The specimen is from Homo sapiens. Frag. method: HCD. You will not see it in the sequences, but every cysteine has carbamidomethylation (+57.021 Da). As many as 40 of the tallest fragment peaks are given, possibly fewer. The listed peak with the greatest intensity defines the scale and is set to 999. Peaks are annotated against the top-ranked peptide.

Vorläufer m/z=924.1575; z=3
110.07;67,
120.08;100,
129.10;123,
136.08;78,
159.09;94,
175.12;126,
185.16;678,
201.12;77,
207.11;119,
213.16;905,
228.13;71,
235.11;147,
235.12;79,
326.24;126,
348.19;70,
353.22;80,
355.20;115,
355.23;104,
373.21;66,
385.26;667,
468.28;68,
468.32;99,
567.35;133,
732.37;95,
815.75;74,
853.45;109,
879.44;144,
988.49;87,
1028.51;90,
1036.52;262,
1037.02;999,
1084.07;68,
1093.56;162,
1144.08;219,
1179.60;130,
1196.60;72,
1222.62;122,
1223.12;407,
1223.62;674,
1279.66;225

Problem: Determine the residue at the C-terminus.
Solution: Arginine, R.

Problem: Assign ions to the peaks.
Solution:
  175.12 y1 +R
  385.26 y3 +PI
  732.37 y6 +MTD
  879.44 y7 +F
  1223.62 y10 +TN[Deamidated]K
  988.49 y16^2+
  1037.02 y17^2+ +P
  1093.56 y18^2+ +L
  1144.08 y19^2+ +T
  1179.60 y20^2+ +A
  1223.12 y21^2+ +S
  815.75 y21^3+
  1279.66 y22^2+ +I
  853.45 y22^3+
  213.16 b2 +VL
  326.24 b3 +I
  1028.51 y17-NH3^2+
  567.35 b6-H2O
  185.16 a2
  201.12 internal-IS
  373.21 internal-ISAT
  110.07 immonium H
  120.08 immonium F

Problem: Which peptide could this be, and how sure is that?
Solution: VLISATLPHEILEMTN[Deamidated]KFMTDPIR (very high)